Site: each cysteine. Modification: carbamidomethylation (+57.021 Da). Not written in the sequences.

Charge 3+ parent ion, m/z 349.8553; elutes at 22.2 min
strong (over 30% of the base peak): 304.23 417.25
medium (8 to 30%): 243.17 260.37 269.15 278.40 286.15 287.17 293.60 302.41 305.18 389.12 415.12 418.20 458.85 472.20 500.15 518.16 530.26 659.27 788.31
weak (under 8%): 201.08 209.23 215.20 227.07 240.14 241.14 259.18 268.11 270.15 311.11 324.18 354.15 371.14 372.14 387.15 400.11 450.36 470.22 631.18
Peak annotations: y2 +ER at 304.23, y3 +I at 417.25, y3++ at 209.23, y4 +I at 530.26, y5 +E at 659.27, y6 +E at 788.31, y7++ +K at 458.85, b3 +MKE at 389.12, b4 +E at 518.16, b5 +I at 631.18, y2-H2O at 286.15, y2-NH3 at 287.17, y3-NH3 at 400.11, b3-H2O at 371.14, b4-H2O at 500.15, y3 iso1 at 418.20
Ranked matches:
- MKEEIIER (confidence 99%)
Elemental formula: C44H78N12O15S
Theoretical neutral mass: 1046.5430 Da
Intensity explained: 62%
Bond coverage: 6 of 7
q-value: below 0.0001
Source protein: Peptidase T (pepT, P55179)
Protein positions: 1-8
Neutral mass: 1046.544 Da
Residues the ladder does not order: E7-R8

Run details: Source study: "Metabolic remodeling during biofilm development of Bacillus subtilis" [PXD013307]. The sample is from Bacillus subtilis subsp. subtilis NCIB 3610 = ATCC 6051 = DSM 10. Proteolytic enzyme: trypsin. Fragmentation by HCD. Fragment tolerance: 0.5 m/z.